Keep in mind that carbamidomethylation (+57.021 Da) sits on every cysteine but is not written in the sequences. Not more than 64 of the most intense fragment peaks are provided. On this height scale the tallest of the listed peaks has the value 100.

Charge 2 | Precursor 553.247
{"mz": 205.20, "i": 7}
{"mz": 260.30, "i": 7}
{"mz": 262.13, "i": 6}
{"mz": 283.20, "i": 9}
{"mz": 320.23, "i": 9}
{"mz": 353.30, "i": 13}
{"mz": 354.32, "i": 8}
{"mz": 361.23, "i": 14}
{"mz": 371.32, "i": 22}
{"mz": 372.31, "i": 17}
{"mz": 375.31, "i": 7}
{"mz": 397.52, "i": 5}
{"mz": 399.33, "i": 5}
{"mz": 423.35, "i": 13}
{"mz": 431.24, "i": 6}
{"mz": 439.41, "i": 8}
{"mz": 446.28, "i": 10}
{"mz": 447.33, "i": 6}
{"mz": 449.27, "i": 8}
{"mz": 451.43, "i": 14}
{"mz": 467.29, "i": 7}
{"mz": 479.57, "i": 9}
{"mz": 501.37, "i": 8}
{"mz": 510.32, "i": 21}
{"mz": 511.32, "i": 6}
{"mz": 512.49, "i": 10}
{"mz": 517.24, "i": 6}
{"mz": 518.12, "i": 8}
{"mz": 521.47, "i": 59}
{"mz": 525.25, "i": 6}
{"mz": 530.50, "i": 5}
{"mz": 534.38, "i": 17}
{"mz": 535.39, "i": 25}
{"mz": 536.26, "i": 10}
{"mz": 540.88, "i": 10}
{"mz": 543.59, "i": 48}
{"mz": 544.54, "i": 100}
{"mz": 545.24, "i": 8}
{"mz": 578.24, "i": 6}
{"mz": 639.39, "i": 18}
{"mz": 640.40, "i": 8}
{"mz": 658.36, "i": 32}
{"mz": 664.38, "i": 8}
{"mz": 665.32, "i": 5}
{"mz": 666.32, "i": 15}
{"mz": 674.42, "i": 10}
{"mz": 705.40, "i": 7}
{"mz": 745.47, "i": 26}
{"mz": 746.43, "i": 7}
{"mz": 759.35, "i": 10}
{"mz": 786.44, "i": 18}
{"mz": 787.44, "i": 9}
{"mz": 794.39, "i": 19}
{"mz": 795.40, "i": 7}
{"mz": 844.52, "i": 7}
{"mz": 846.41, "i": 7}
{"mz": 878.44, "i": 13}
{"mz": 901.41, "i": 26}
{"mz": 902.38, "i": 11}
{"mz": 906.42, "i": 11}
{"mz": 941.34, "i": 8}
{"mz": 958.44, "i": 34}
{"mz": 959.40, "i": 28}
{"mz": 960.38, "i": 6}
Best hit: FGDM[Oxidation]ESYLK (very high, 99%)
Mods: oxidation on M4; Chemical formula: C49H72N10O17S; Order not shown by the fragments: L8-K9
Explained peaks: 544.54 [p-H2O^2], 958.44 [y8], 901.41 [y7], 510.32 [y4], 639.39 [y5], 786.44 [y6], 451.43 [y7^2], 423.35 [y3], 902.38 [y7 isotope], 320.23 [b3 or y5^2], 787.44 [y6 isotope], 941.34 [b8-H2O or y8-NH3], 449.27 [b4-H2O], 640.40 [y5 isotope], 260.30 [y2], 846.41 [b7], 467.29 [b4], 205.20 [b2], 578.24 [b5-H2O], 511.32 [y4 isotope]

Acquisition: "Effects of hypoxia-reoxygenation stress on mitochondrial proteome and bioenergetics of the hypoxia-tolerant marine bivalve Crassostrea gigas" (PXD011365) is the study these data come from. The biological source of the sample is Magallana gigas. Conditions of this sample: material: gill mitochondria; extract: phosphoprotein-enriched mitochondrial proteins. Proteins were cut into peptides with trypsin. The peptide ions were fragmented by CID. The fragment scans are low resolution (about ±0.5 m/z).